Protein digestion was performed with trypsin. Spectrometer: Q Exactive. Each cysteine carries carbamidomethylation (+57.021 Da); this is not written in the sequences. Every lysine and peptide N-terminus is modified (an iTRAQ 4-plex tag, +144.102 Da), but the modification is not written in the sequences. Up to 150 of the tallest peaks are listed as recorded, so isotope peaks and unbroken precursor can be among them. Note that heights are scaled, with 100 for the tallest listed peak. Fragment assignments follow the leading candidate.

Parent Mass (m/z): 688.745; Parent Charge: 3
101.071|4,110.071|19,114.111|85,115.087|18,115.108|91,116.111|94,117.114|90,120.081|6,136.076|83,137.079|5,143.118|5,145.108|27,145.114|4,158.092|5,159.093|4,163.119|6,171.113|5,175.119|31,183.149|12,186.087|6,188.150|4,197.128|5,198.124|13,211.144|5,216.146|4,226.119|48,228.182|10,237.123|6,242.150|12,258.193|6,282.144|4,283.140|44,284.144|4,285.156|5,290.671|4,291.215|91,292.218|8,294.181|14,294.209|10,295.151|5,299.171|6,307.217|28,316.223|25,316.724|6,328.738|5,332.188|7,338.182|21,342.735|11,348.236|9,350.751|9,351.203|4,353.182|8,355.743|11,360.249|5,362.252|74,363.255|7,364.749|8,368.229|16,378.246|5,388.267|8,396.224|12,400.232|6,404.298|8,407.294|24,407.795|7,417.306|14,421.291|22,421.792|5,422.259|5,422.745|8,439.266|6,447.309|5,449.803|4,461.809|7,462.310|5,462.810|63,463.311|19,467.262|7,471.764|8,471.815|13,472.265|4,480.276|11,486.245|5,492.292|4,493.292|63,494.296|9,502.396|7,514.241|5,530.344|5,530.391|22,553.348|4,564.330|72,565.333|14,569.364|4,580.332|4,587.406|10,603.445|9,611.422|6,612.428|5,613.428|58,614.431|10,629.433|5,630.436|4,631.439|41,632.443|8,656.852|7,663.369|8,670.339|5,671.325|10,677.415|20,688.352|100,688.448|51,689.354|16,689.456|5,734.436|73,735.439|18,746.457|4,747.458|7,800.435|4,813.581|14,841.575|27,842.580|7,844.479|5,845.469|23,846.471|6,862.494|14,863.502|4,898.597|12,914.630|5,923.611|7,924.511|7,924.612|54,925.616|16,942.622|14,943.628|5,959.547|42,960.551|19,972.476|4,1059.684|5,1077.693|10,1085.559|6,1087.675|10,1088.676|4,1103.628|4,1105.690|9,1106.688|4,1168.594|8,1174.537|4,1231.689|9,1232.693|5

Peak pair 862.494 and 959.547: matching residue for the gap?
It works out to 97.053, which fits proline (P) (residue mass 97.053).

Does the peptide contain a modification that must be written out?
No modifications to list.

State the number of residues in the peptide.
Residues: 15.

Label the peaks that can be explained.
101.07: imm(Q), 114.11: reporter ion, 115.11: reporter ion, 116.11: reporter ion, 117.11: reporter ion, 136.08: imm(Y), 137.08: imm(Y) M+1, 143.12: int GL-28, 145.11: whole tag, 158.09: int QG-28, 171.11: int GL, 183.15: int PI-28, 186.09: int QG, 198.12: int PQ-28, 211.14: int PI, 226.12: int PQ, 242.15: int GLA, 283.14: int PQG, 284.14: int PQG M+1, 291.22: y1, 292.22: y1 M+1, 299.17: int QGL, 307.22: b3-18^2, 316.22: b3^2, 316.72: b3^2 M+1, 355.74: b4-18^2, 362.25: y2, 363.26: y2 M+1, 364.75: b4^2, 396.22: int PQGL, 417.31: b1, 421.29: b5^2, 421.79: b5^2 M+1, 462.81: b6-18^2, 463.31: b6-18^2 M+1, 467.26: int PQGLA, 471.76: y8-17^2, 471.82: b6^2, 472.27: y8-17^2 M+1, 480.28: y8^2, 493.29: y3, 494.30: y3 M+1, 502.40: a2, 530.39: b2, 553.35: b7^2, 564.33: y4, 565.33: y4 M+1, 603.45: a3, 613.43: b3-18, 614.43: b3-18 M+1, 631.44: b3, 632.44: b3 M+1, 677.42: y5, 734.44: y6, 735.44: y6 M+1, 813.58: a5, 841.58: b5, 842.58: b5 M+1, 845.47: y7-17, 846.47: y7-17 M+1, 862.49: y7, 863.50: y7 M+1, 914.63: a6, 924.61: b6-18, 925.62: b6-18 M+1, 942.62: b6, 943.63: b6 M+1, 959.55: y8, 960.55: y8 M+1, 1077.69: a7, 1087.68: b7-18, 1088.68: b7-18 M+1, 1105.69: b7, 1106.69: b7 M+1

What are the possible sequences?
KLTPITYPQGLAMAK
Confidence in the match: 0.99